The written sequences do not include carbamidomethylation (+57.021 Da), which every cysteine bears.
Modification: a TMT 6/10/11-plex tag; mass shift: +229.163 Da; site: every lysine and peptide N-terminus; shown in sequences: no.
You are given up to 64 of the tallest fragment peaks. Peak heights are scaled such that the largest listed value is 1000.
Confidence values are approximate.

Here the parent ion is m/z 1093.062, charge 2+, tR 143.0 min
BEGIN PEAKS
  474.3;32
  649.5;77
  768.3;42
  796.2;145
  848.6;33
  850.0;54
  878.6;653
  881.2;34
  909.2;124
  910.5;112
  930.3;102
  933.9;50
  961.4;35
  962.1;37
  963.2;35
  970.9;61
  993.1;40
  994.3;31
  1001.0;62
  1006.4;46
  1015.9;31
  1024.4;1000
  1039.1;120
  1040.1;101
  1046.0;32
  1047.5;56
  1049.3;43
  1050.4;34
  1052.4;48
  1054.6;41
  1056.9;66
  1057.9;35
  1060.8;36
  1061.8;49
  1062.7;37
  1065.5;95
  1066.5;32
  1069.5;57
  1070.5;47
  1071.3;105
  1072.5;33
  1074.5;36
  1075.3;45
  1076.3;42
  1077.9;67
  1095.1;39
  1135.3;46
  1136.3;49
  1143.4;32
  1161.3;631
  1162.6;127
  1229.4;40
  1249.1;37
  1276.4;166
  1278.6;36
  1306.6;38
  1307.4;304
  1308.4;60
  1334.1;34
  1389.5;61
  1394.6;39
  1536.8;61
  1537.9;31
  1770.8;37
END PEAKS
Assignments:
  1024.4 b7
  878.6 y8
  1161.3 y11
  1307.4 b10
  1276.4 y12
  796.2 b5
  909.2 b6
  1389.5 y13
  1536.8 y14
  1308.4 b10 isotope
  1006.4 b7-H2O
  768.3 a5
  1394.6 b11
  1770.8 y16
  881.2 a6
  1143.4 y11-H2O
  474.3 a3
  1537.9 y14 isotope
Best match: GQSFFIDAPDSPATLAYR
Match confidence: near certain
PTMs: only the fixed ones
Explained intensity: 59%
From protein: Cytosolic Fe-S cluster assembly factor NUBP1 (NUBP1, P53384)
Residues: 280-297
Organism: Homo sapiens
Measured neutral mass: 2184.109 Da

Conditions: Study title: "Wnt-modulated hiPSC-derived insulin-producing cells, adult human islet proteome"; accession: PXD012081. Organism(s): Homo sapiens. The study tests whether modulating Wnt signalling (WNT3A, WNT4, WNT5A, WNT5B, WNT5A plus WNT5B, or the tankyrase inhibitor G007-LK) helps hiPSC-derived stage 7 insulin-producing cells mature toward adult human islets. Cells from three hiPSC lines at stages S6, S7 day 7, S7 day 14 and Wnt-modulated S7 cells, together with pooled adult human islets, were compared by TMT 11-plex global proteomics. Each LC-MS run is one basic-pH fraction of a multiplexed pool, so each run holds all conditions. Enzyme: trypsin. Instrument: Orbitrap Fusion (fragmentation by CID). The fragment scans are low resolution (about ±0.5 m/z).